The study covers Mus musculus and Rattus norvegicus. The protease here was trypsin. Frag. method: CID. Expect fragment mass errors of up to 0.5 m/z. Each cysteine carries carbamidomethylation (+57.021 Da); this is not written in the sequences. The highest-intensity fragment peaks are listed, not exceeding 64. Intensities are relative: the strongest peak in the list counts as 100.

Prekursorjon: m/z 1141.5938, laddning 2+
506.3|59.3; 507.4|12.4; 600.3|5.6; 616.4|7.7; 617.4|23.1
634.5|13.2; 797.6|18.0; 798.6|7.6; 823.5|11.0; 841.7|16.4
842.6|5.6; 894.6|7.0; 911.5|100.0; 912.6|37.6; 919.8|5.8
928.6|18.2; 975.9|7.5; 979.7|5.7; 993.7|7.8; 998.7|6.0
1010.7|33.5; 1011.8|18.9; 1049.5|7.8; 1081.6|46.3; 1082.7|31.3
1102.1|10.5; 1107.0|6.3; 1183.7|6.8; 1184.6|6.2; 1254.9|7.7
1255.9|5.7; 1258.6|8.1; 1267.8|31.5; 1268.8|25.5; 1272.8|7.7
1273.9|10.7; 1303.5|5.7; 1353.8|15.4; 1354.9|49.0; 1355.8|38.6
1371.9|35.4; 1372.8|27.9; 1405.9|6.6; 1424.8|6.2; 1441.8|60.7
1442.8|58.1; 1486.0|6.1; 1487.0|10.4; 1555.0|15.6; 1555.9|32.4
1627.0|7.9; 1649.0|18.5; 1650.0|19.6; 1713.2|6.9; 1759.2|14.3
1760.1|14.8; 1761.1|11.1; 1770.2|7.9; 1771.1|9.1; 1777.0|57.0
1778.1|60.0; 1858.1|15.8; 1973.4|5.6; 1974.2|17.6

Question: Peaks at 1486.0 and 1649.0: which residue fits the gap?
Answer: The peaks are 163.0 apart, matching tyrosine (Y) with residue mass 163.1.

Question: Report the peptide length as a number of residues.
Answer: 21 residues long.

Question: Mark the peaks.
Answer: y4 506.3 | y5 +Q 634.5 | y6 +Y 797.6 | y7 +N 911.5 | y8 +V 1010.7 | y9 +A 1081.6 | y10 +W 1267.8 | y11 +S 1354.9 | y12 +S 1441.8 | y13 +L 1555.0 | y15 +SA 1713.2 | y16 +G 1770.2 | y19^2 +IQS 1049.5 | b9 841.7 | b10 +S 928.6 | b13 +SWA 1272.8 | b14 +V 1371.9 | b15 +N 1486.0 | b16 +Y 1649.0 | b17 +Q 1777.0 | y5-18 616.4 | y5-17 617.4 | y7-17 894.6 | y8-17 993.7 | y12-17 1424.8 | b9-18 823.5 | b11-17 998.7 | b12-18 1183.7 | b13-18 1254.9 | b14-18 1353.8 | y4 13C 507.4 | y6 13C 798.6 | b9 13C 842.6 | y7 13C 912.6 | y8 13C 1011.8 | y9 13C 1082.7 | b12-18 13C 1184.6 | y10 13C 1268.8 | y11 13C 1355.8 | b14 13C 1372.8 | y12 13C 1442.8 | b16 13C 1650.0 | y16 13C 1771.1 | b17 13C 1778.1

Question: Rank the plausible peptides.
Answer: AIIQSGSALSSWAVNYQPVKY
How sure: firm

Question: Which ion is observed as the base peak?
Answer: m/z 911.5 is due to y7, that is, the last 7 residues (NYQPVKY), charge 1+.

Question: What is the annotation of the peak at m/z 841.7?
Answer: m/z 841.7 corresponds to b9, i.e. the first 9 residues (AIIQSGSAL), charge 1+.

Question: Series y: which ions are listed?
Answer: y4, y5, y6, y7, y8, y9, y10, y11, y12, y13, y15, y16 and y19.

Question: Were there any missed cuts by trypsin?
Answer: 1; cleavage was missed after K20.